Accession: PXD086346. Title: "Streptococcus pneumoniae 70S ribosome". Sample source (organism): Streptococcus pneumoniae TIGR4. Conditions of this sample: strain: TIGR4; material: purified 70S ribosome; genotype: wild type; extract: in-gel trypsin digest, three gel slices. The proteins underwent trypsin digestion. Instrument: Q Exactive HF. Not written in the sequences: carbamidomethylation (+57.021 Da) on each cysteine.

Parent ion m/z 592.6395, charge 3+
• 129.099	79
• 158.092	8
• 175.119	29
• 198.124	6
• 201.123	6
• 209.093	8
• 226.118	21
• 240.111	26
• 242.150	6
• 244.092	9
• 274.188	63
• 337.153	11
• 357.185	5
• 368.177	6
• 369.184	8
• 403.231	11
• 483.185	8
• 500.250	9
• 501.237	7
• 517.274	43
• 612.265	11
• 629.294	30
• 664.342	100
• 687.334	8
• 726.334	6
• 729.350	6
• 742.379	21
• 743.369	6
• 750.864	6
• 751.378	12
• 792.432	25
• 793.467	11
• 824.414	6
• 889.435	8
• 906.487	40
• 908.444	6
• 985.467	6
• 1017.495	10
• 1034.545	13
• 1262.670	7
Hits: {"KEQQDLQNKFNEVR": "almost certain"}
Modified residues: none; Molecular formula: C75H122N24O26; Calculated mass: 1774.8962 Da; Mass error: +0.3 ppm; Cleavages seen: 11 of 13; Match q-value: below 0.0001; From protein: Pneumococcal surface protein A (pspA, A0A0H2UMZ8); Position in protein: 142-155; Protein's organism: Streptococcus pneumoniae; Neutral mass: 1774.897 Da; Stretches of unproven order: E2-Q4
Assigned peaks:
158.09  y1-NH3
175.12  y1
242.15  LQ internal
244.09  QD internal
274.19  y2
369.18  b3-NH3
403.23  y3
500.25  y4-NH3
517.27  y4
612.27  b5-NH3
629.29  b5
664.34  y5
687.33  b11++
742.38  b6
751.38  y12-NH3++
792.43  y6
824.41  y13++
889.44  y7-NH3
906.49  y7
1017.50  y8-NH3
1034.55  y8
1262.67  y10